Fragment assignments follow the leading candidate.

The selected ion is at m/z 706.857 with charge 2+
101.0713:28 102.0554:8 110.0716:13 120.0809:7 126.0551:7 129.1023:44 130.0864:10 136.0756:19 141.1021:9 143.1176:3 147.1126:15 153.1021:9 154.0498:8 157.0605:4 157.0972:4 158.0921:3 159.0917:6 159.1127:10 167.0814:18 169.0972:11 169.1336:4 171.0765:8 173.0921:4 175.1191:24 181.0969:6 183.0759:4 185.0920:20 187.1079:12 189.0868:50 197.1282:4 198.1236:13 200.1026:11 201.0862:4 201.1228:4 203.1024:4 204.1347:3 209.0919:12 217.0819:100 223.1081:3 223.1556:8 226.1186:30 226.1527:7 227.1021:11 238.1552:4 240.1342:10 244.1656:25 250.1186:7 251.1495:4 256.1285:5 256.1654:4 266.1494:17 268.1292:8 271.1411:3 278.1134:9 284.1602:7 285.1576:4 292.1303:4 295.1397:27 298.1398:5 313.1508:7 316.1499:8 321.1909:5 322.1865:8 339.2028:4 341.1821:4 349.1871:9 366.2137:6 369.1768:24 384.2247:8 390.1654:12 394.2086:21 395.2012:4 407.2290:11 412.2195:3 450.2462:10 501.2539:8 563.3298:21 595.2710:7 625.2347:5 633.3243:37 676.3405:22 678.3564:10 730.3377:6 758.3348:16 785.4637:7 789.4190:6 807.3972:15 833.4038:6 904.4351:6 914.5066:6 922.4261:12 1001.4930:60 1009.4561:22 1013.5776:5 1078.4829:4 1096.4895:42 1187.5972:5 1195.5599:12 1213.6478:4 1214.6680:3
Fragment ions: y9 (1001.4930); y1-H2O (129.1023); y5 (633.3243); b2 (226.1186); a1 (101.0713); b3-H2O (295.1397); y2 (244.1656); internal PAAE (369.1768); b4-H2O (394.2086); imm Y (136.0756); internal PSV-H2O (266.1494); y1 (147.1126); a2 (198.1236); internal PEY (390.1654); y3 (407.2290); y1-NH3 (130.0864); internal PAA (240.1342); y9++ (501.2539); imm E (102.0554); a4 (384.2247); b3 (313.1508); internal PAAEPE (595.2710); y2-H2O (226.1527); internal PSV (284.1602); y7 (833.4038); y8 (904.4351); internal AEP (298.1398); y11 (1187.5972); internal VPAA (339.2028); a3 (285.1576); b4 (412.2195)
Best match: (+57.02)-APSVPAAEPEYPK [60%]
Observed mass: 1411.699 Da

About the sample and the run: The sample was obtained from Homo sapiens. The sample: strain: HBLAK; material: cultured cells; genotype: empty vector control; health: benign urothelial; medium: CnT-Prime epithelial culture medium. The digesting enzyme was trypsin. Data were collected with HCD fragmentation on Q Exactive.